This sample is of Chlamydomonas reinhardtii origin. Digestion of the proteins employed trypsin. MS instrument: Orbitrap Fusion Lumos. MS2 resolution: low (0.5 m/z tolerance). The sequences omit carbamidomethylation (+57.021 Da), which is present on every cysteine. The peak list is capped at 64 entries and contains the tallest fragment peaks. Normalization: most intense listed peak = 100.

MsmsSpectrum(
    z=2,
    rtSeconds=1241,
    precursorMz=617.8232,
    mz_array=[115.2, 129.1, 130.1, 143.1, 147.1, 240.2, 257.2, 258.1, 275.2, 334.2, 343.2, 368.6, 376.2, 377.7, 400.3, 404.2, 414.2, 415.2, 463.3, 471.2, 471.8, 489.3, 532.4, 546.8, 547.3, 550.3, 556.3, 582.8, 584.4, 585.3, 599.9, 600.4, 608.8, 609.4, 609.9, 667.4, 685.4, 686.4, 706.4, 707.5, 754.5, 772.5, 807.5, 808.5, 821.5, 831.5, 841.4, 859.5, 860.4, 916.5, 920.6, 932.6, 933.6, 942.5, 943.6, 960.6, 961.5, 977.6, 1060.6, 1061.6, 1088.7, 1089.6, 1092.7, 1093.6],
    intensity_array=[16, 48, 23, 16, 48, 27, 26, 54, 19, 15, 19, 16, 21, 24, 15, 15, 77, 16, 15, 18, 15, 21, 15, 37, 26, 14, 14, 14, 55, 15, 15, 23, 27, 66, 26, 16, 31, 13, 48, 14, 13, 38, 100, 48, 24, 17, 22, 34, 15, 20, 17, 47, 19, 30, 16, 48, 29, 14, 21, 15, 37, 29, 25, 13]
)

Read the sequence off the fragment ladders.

The precursor ion (m/z 617.8232, charge 2+) has a neutral mass of 1233.632 Da.

y-ion ladder, read starting at the C-terminus, from H2O plus a proton (19.018):
y1 147.1: +128.1 = K/Q
y2 275.2: +128.1 = K/Q
y3 376.2: +101.0 = T
y4 463.3: +87.1 = S
y5 550.3: +87.0 = S
y 821.5: +271.2 = a gap that could be D + R
Interval from the last y ion to the full peptide (MH+): 413.1 = an open gap

Starting from a proton (1.007), the b series reads from the N-terminus:
b 414.2: +413.2 = an open gap
b 471.2: +57.0 = G
b 584.4: +113.2 = L/I
b 685.4: +101.0 = T
b 772.5: +87.1 = S
b 859.5: +87.0 = S
b 960.6: +101.1 = T
b 1088.7: +128.1 = K/Q
Gap between the last b ion and the whole peptide (MH+, less water): 127.9 = K/Q

Combined: (413.2 Da)GLTSST(K/Q)(K/Q). These steps give only the mass of each gap. Any L could be I.

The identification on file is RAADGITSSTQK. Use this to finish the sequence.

413.2: RAAD, 413.202 by calculation
Calculated mass 1233.631 Da; observed 1233.632 Da.

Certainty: 99%
Explained peaks:
147.1  y1
275.2  y2
376.2  y3
463.3  y4
550.3  y5
821.5  y8
414.2  b4
471.2  b5
584.4  b6
685.4  b7
772.5  b8
859.5  b9
960.6  b10
1088.7  b11
257.2  y2-H2O
532.4  y5-H2O
667.4  b7-H2O
754.5  b8-H2O
841.4  b9-H2O
942.5  b10-H2O
129.1  a1
556.3  a6
831.5  a9
1060.6  y11-H2O or a11
608.8  precursor-H2O 2+
415.2  b4 iso1
585.3  b6 iso1
686.4  b7 iso1
860.4  b9 iso1
943.6  b10-H2O iso1
961.5  b10 iso1
1089.6  b11 iso1